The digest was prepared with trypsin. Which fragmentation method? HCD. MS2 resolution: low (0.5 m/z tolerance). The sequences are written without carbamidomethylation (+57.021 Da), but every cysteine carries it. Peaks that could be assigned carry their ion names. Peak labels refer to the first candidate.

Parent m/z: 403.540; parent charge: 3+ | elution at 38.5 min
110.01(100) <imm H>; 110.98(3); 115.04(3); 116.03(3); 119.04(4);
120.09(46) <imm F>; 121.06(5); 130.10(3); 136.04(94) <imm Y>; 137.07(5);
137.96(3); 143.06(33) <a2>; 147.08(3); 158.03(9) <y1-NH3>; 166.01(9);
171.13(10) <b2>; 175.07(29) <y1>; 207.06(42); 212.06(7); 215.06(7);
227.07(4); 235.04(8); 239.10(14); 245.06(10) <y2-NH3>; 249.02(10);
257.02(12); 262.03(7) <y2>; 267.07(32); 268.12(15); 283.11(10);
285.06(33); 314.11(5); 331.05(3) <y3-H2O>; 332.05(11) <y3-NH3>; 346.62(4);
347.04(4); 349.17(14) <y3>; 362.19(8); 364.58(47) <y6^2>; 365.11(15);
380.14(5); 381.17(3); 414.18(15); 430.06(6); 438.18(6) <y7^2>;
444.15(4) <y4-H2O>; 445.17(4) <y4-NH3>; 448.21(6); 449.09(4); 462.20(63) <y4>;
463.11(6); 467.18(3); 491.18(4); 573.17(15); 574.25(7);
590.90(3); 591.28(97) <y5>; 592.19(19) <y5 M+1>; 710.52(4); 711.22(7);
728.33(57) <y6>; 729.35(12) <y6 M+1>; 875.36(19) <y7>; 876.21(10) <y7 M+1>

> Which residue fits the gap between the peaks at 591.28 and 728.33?
The distance between the peaks is 137.05, which fits the residue mass of histidine (H), 137.06.

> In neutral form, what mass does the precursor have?
Result 1207.598 Da; calc: (m/z − 1.00728) × 3.

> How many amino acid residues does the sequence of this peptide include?
10 amino acid residues.

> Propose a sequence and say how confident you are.
- VAYFHELSSR - 99%

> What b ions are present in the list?
b2.